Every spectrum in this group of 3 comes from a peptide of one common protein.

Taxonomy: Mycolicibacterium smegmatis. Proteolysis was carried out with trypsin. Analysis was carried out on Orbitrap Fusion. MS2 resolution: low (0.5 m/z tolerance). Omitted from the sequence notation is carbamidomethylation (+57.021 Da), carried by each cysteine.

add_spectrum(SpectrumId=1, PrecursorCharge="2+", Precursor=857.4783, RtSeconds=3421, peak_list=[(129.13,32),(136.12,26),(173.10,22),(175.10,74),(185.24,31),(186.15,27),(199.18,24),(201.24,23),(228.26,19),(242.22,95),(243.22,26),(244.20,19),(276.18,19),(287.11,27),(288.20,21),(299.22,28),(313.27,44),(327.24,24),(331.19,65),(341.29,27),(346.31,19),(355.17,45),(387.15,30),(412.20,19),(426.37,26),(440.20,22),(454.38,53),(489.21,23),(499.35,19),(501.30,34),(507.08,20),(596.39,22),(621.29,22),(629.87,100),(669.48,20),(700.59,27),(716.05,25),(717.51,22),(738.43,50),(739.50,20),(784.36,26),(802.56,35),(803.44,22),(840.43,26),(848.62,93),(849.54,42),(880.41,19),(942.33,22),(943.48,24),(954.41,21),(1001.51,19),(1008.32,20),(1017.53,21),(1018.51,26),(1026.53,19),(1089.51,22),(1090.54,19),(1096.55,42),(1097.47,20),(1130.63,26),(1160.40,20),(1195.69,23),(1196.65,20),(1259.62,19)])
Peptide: GLIGDKLSLEELDRR, 99%
Peak annotations:
629.87  y10^2
848.62  precursor-18^2
175.10  y1
331.19  y2
313.27  y2-18 or a4
341.29  b4
1130.63  y9
784.36  b8
716.05  y12^2
1017.53  y8
880.41  b9-17
1026.53  b10

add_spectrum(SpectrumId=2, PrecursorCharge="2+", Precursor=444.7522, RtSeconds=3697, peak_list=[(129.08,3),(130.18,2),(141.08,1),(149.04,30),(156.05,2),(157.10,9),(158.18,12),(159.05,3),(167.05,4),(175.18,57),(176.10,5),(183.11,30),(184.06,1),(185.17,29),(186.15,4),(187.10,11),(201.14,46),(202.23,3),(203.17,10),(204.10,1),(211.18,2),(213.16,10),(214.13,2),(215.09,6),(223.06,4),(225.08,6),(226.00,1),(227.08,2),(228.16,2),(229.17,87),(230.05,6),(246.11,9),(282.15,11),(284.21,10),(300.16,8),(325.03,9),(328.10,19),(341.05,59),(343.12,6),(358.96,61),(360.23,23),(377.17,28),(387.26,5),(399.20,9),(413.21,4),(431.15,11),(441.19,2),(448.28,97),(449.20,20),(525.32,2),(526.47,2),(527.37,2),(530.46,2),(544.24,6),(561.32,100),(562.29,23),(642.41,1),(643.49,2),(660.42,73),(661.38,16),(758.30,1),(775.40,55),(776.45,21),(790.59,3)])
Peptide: LDVLAMAR, 99%
Peak annotations:
561.32  y5
448.28  y4
229.17  b2
660.42  y6
175.18  y1
775.40  y7
201.14  a2
377.17  y3
562.29  y5+i
360.23  y3-17
776.45  y7+i
449.20  y4+i
328.10  b3
661.38  y6+i
158.18  y1-17
157.10  y1-18
246.11  y2
300.16  a3
544.24  y5-17
413.21  a4

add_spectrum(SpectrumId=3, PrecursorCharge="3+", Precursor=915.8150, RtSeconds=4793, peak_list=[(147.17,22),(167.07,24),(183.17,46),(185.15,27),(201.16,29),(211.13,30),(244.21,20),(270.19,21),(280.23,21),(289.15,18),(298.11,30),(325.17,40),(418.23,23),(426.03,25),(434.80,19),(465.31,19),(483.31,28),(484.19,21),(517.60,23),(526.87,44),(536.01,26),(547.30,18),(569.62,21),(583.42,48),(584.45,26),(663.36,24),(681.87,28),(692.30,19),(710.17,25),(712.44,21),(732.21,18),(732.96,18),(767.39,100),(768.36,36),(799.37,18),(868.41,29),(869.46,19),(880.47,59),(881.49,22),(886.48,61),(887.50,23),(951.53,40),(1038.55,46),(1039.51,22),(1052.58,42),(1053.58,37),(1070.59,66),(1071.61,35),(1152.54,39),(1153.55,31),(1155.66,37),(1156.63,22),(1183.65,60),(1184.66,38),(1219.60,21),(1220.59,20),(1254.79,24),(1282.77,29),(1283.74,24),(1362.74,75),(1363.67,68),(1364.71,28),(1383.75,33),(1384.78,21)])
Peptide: LRELAESSPSIVTPLNSAIGYEEAAK, 99%
Peak annotations:
767.39  y7
1362.74  y13
1363.67  y13+i
1070.59  b10
886.48  b8
1183.65  b11
880.47  y8
583.42  b5
1038.55  y10
1052.58  b10-18
951.53  y9
1152.54  y11
1184.66  b11+i
1155.66  b22-18^2 or a11
768.36  y7+i
1071.61  b10+i
1383.75  b13
1153.55  y11+i
201.16  y2-17
868.41  b8-18
1282.77  b12
681.87  y13^2
536.01  b10^2
1283.74  b12+i
1254.79  a12
418.23  y4
887.50  b8+i
1039.51  y10+i
147.17  y1
881.49  y8+i
1384.78  b13+i
270.19  b2
712.44  b6
692.30  b13^2 or y6-18
799.37  b7
732.21  b14-18^2 or y14^2
547.30  y5
289.15  y3

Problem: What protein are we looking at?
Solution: Fumarate hydratase class II (fumC, A0R2U8).

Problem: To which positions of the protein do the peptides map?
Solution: LRELAESSPSIVTPLNSAIGYEEAAK (396-421), GLIGDKLSLEELDRR (441-455), LDVLAMAR (456-463).

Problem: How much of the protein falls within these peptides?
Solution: 49 of 468 residues (10%).